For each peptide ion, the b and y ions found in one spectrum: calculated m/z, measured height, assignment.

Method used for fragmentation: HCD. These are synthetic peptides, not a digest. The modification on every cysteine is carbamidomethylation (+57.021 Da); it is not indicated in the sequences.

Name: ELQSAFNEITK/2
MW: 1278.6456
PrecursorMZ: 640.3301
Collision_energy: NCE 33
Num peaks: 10
147.113 25 y1
243.134 29 b2
361.245 26 y3
458.225 23 b4
490.287 13 y4
529.262 5 b5
604.330 25 y5
676.330 4 b6
751.398 53 y6
822.436 100 y7

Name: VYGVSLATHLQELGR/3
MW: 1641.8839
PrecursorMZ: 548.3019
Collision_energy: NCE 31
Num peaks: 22
175.119 77 y1
232.140 16 y2
263.139 53 b2
320.160 30 b3
345.224 19 y3
426.738 27 y7(2+)
477.262 23 y8(2+)
512.780 53 y9(2+)
569.322 36 y10(2+)
602.326 33 y5
612.838 72 y11(2+)
662.373 15 y12(2+)
690.883 100 y13(2+)
706.383 7 b13(2+)
715.410 38 y6
772.415 20 y14(2+)
852.469 56 y7
953.516 46 y8
1024.553 22 y9
1137.637 1 y10
1224.670 18 y11
1323.738 4 y12

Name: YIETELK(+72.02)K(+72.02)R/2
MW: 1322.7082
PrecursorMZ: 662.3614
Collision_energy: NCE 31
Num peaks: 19
175.119 18 y1
277.155 42 b2
344.721 4 y4(2+)
375.235 17 y2
406.197 9 b3
459.766 2 y6(2+)
475.247 1 b7(2+)
507.245 3 b4
575.306 1 b8(2+)
575.351 24 y3
580.830 1 y8(2+)
636.288 2 b5
688.435 32 y4
749.372 1 b6
817.478 20 y5
918.525 49 y6
1047.568 100 y7
1149.604 1 b8
1160.652 6 y8

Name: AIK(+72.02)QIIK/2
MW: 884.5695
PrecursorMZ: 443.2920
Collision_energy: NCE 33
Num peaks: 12
147.113 33 y1
185.128 13 b2
260.197 17 y2
351.231 3 y5(2+)
373.281 16 y3
385.245 13 b3
407.773 7 y6(2+)
501.340 16 y4
513.303 7 b4
626.387 4 b5
701.456 100 y5
814.540 9 y6

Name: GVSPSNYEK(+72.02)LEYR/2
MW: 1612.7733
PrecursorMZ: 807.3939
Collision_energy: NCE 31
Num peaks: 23
157.097 100 b2
175.119 33 y1
244.129 13 b3
338.182 30 y2
341.182 3 b4
467.225 21 y3
536.769 1 y7(2+)
542.257 1 b6
580.309 22 y4
637.307 7 y9(2+)
685.833 63 y10(2+)
705.320 3 b7
720.338 18 b12(2+)
729.349 19 y11(2+)
780.425 35 y5
834.363 2 b8
909.468 62 y6
1034.479 3 b9
1072.531 35 y7
1186.574 36 y8
1273.606 40 y9
1370.659 35 y10
1457.691 6 y11

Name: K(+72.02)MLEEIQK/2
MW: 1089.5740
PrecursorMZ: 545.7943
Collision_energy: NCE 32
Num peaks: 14
147.113 31 y1
275.171 27 y2
332.164 36 b2
380.216 1 y6(2+)
388.255 14 y3
445.248 20 b3
517.298 17 y4
574.291 6 b4
646.341 33 y5
703.333 9 b5
759.425 100 y6
816.417 3 b6
890.465 46 y7
944.476 1 b7

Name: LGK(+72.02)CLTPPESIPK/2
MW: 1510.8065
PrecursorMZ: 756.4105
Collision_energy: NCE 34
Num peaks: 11
147.113 75 y1
171.113 12 b2
244.166 100 y2
357.250 18 y3
371.229 36 b3
534.773 15 b9(2+)
573.324 66 y5
670.377 8 y6
767.430 50 y7
868.477 12 y8
981.562 9 y9

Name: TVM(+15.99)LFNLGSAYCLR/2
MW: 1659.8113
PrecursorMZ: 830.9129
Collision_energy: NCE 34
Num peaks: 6
175.119 100 y1
201.123 39 b2
288.203 36 y2
348.159 13 b3
979.492 30 b9
1200.583 10 y10

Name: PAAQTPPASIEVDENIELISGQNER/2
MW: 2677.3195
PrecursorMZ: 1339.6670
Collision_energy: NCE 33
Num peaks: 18
169.097 43 b2
175.119 29 y1
240.134 69 b3
304.162 11 y2
368.193 72 b4
469.241 27 b5
603.284 21 y5
690.317 100 y6
803.401 35 y7
916.485 41 y8
1045.527 34 y9
1105.550 72 y20(2+)
1158.611 15 y10
1401.697 25 y12
1516.724 25 y13
1615.792 24 y14
1744.835 16 y15
1944.951 19 y17

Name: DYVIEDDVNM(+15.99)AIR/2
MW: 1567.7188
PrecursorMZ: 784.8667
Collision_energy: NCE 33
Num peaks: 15
175.119 16 y1
279.098 100 b2
288.203 4 y2
359.240 6 y3
378.166 41 b3
491.250 3 b4
506.276 3 y4
620.318 11 y5
719.387 12 y6
834.414 12 y7
949.441 25 y8
1063.458 1 b9
1078.483 44 y9
1191.567 35 y10
1290.636 6 y11

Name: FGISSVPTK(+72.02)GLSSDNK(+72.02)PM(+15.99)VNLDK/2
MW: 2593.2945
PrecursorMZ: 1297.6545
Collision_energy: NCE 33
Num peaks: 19
147.113 13 y1
205.097 7 b2
262.140 15 y2
318.181 8 b3
375.224 11 y3
405.213 17 b4
489.267 43 y4
492.245 8 b5
588.335 15 y5
591.314 9 b6
832.423 100 y7
1002.501 16 y17(2+)
1032.539 9 y8
1146.582 23 y9
1261.609 13 y10
1348.641 19 y11
1435.673 17 y12
1548.757 9 y13
1605.779 11 y14

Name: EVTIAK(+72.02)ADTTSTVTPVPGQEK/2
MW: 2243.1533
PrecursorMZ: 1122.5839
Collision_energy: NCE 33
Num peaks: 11
147.113 6 y1
229.118 6 b2
330.166 13 b3
558.288 100 y5
754.409 26 y7
855.457 17 y8
1243.653 10 y12
1344.701 8 y13
1459.728 7 y14
1530.765 10 y15
1730.881 7 y16